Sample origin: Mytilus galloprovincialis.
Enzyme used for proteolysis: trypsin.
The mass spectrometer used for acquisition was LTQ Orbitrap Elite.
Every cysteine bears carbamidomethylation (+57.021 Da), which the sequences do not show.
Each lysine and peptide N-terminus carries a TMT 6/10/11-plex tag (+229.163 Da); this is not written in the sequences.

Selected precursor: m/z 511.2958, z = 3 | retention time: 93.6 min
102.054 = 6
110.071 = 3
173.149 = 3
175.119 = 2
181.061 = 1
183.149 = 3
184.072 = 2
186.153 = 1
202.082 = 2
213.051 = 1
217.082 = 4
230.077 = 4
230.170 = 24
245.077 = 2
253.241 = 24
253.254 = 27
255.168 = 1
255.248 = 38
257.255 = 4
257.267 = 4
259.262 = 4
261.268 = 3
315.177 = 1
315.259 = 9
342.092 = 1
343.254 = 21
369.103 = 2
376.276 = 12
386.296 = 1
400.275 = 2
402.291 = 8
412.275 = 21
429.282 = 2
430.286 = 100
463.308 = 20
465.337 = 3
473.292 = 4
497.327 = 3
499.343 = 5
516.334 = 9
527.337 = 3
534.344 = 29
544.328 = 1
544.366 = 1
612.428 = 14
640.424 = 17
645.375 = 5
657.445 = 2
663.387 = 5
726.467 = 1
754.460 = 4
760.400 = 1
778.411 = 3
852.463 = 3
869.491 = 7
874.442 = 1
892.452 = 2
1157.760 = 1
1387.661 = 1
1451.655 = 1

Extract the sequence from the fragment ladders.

The precursor's neutral mass is 1530.866 Da, given m/z 511.2958 and charge 3+.

y ions: C-terminus first, starting mass water plus a proton (19.018):
y1 376.276: +357.258 = K(+229.16)
y2 463.308: +87.032 = S
y3 534.344: +71.036 = A
y4 663.387: +129.043 = E
y5 778.411: +115.024 = D
y6 892.452: +114.041 = N
Beyond the last y ion, up to the whole peptide (MH+): 639.42 = an unread stretch

Beginning at a proton (1.007), read the b ions from the N-terminus:
b1 343.254: +342.247 = L/I with the terminal +229.16
b2 430.286: +87.032 = S
b3 527.337: +97.051 = P
b4 640.424: +113.087 = L/I
b5 754.460: +114.036 = N
b6 869.491: +115.031 = D

Peptide match LSPINDEASK; calc. mass 1530.866 Da. The steps do not tell L from I, so the letters chosen there are not shown by the ladders.

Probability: 99%
Ions assigned: 376.28 y1 | 463.31 y2 | 534.34 y3 | 663.39 y4 | 778.41 y5 | 892.45 y6 | 343.25 b1 | 430.29 b2 | 527.34 b3 | 640.42 b4 | 754.46 b5 | 869.49 b6 | 516.33 y3-H2O | 645.38 y4-H2O | 760.40 y5-H2O | 874.44 y6-H2O | 412.28 b2-H2O | 852.46 b6-NH3 | 315.26 a1 | 402.29 a2 | 499.34 a3 | 612.43 a4 | 726.47 a5 | 202.08 internal ND-CO | 217.08 internal DE-CO | 230.08 internal ND | 245.08 internal DE | 102.05 immonium E | 230.17 cleaved tag